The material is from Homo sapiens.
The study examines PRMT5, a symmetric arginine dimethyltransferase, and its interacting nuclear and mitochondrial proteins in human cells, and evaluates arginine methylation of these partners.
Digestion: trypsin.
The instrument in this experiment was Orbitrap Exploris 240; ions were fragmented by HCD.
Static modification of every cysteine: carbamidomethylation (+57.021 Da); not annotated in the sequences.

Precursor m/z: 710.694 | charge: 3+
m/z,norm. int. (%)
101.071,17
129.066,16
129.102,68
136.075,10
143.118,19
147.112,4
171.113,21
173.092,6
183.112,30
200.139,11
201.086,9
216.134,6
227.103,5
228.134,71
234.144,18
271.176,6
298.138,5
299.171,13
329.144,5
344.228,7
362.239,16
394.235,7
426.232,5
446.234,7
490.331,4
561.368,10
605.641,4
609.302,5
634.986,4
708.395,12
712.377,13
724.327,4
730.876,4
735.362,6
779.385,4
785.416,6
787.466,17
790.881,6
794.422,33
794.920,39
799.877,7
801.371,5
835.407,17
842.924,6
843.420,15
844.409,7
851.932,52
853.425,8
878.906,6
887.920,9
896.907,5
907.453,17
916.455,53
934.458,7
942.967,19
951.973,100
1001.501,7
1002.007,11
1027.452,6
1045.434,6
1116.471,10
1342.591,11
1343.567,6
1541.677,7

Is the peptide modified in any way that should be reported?
The answer is no.

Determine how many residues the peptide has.
A total of 20 residues.

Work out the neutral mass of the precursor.
The neutral mass is 2129.060 Da, from (m/z − 1.00728) × 3.

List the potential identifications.
GAVAEDGDELRTEPEAKKSK [secure, 99%]

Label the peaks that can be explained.
m/z 101.071: a2
m/z 129.066: b2
m/z 129.102: y1-H2O
m/z 143.118: internal-AV-CO
m/z 147.112: y1
m/z 171.113: internal-AV
m/z 173.092: internal-AE-CO
m/z 200.139: a3
m/z 201.086: internal-AE
m/z 216.134: y2-H2O
m/z 227.103: internal-EP
m/z 228.134: b3
m/z 234.144: y2
m/z 271.176: a4
m/z 298.138: internal-PEA
m/z 299.171: b4
m/z 344.228: y3-H2O
m/z 362.239: y3
m/z 394.235: y7^2
m/z 426.232: internal-PEAK
m/z 490.331: y4
m/z 561.368: y5
m/z 634.986: y17^3
m/z 708.395: y12^2
m/z 785.416: y14-H2O^2
m/z 787.466: y7
m/z 794.422: y14^2
m/z 794.920: y14^2 isotope
m/z 842.924: y15-H2O^2
m/z 843.420: y15-NH3^2
m/z 851.932: y15^2
m/z 907.453: y16-H2O^2
m/z 916.455: y16^2
m/z 942.967: y17-H2O^2
m/z 951.973: y17^2
m/z 1001.501: y18^2
m/z 1002.007: y18^2 isotope